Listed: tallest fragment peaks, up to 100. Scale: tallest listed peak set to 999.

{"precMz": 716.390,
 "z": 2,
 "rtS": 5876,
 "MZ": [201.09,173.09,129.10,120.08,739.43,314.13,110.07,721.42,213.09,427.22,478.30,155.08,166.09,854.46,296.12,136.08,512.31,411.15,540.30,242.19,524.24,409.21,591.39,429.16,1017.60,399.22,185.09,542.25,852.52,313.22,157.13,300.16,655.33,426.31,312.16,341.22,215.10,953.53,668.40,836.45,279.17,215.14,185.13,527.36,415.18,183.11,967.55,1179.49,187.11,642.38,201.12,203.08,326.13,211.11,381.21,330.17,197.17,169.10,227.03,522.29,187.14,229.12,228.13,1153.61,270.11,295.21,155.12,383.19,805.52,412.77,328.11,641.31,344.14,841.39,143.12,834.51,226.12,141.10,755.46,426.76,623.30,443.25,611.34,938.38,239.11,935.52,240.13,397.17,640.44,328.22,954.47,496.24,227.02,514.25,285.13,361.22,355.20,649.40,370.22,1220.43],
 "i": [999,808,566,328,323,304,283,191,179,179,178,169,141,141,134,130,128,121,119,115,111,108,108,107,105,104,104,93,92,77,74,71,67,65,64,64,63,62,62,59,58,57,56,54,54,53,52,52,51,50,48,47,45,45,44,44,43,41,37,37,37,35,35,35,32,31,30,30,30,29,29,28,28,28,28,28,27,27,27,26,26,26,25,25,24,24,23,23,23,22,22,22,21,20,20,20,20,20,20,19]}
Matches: {"AEVDPDTILKALF": "very strong"}
Mods: none
Formula: C66H106N14O21
Calculated monoisotopic mass: 1430.7657 Da
Intensity explained: 47%
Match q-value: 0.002
Source protein: Polymerase delta-interacting protein 3 (POLDIP3, Q9BY77)
Order not shown by the fragments: A1-E2, P5-D6, T7-I8, K10-A11
Peak assignments:
ion	m/z
b2	201.09
a2	173.09
imm F	120.08
internal PDT	314.13
internal PDTI	427.22
y4	478.30
y1	166.09
internal PDT-H2O	296.12
internal PDTIL	540.30
y5	591.39
internal DPDT	429.16
y9	1017.60
internal LKA	313.22
b3	300.16
internal ILKA	426.31
internal VDP	312.16
internal PDTILK	668.40
y2	279.17
b4	415.18
internal EVD-H2O	326.13
internal DTI	330.17
b11	1153.61
y7	805.52
internal DPD	328.11
internal EVD	344.14
b8	841.39
internal DTIL	443.25
b4-H2O	397.17
internal TIL	328.22
b9	954.47

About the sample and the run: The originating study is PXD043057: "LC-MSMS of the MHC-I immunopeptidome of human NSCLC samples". Material from Homo sapiens was analysed. Experimental condition: material: lung tumor tissue; clinical group: non-small cell lung carcinoma; extract: MHC class I immunoprecipitation (W6/32), eluted peptides. Take into account that no protease digestion was applied to these peptides. The instrument used was orbitrap.